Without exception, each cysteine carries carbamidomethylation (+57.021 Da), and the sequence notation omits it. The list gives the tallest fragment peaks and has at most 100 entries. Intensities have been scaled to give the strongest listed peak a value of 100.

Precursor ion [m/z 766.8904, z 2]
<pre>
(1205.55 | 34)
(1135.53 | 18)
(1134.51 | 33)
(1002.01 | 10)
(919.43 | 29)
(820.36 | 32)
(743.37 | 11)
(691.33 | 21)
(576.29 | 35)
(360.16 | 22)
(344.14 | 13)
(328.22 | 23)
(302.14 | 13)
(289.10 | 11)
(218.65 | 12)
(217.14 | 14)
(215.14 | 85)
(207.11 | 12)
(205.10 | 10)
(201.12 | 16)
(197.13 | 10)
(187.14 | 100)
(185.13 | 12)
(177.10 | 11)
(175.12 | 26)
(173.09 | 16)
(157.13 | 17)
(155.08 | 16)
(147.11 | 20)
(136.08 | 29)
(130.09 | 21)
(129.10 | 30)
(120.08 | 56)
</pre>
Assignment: TLIASQVEDLCQR - almost certain
Modifications: only the fixed ones
Calculated mass: 1531.7664 Da
Error: -0.1 ppm
Share of listed intensity explained: 56%
Bond coverage: 7 of 12
Protein: D-2-hydroxyglutarate dehydrogenase (PMI1419, B4EX54)
Species: Proteus mirabilis
Residues whose order the peaks leave open: T1-L2, S5-Q6, E8-D9, L10-Q12
Peaks accounted for:
mz,ion
157.13,int. IA-CO
175.12,y1+
185.13,int. IA
187.14,a2+
197.13,b2-H2O+
215.14,b2+
289.10,int. CQ
328.22,b3+
344.14,int. VED
576.29,y4+
820.36,y6+
919.43,y7+
1134.51,y9+
1205.55,y10+

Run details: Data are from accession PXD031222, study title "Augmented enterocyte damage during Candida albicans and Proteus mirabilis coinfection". Species listed for the study: Candida albicans and Proteus mirabilis HI4320. enzyme=trypsin. The instrument used was Q Exactive HF.